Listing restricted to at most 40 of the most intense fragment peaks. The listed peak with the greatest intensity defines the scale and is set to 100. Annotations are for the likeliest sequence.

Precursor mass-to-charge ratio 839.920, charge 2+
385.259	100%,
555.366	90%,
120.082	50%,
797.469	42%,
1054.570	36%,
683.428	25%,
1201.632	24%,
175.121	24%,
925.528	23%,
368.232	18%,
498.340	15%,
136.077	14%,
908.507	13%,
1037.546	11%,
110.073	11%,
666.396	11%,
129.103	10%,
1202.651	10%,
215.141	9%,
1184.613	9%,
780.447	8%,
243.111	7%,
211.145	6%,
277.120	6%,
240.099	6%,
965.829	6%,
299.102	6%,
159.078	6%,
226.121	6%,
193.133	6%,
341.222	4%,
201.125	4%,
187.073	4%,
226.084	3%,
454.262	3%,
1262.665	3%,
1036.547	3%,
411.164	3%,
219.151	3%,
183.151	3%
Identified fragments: y3 = 385.259, y5 = 555.366, F immonium = 120.082, y7 = 797.469, y9 = 1054.570, y6 = 683.428, y10 = 1201.632, y1 = 175.121, y8 = 925.528, y3-17 = 368.232, y4 = 498.340, y8-17 = 908.507, y9-17 = 1037.546, y6-17 = 666.396, y10-17 = 1184.613, y7-17 = 780.447, internal QN = 243.111, internal LP = 211.145, internal FE = 277.120, internal LP-28 = 183.151
Leading candidate: AFC[Carbamidomethyl]VFEQNQGLPLR - fairly confident
Mods: carbamidomethylation on C3
Explained intensity: 81%
Bonds covered: 9 of 13
Protein match: Amine oxidase [copper-containing] 3 (AOC3, Q16853)
Protein's organism: Homo sapiens
Residues whose order the peaks leave open: A1-V4, P12-L13

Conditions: Material from Homo sapiens was analysed. Fragmentation: HCD.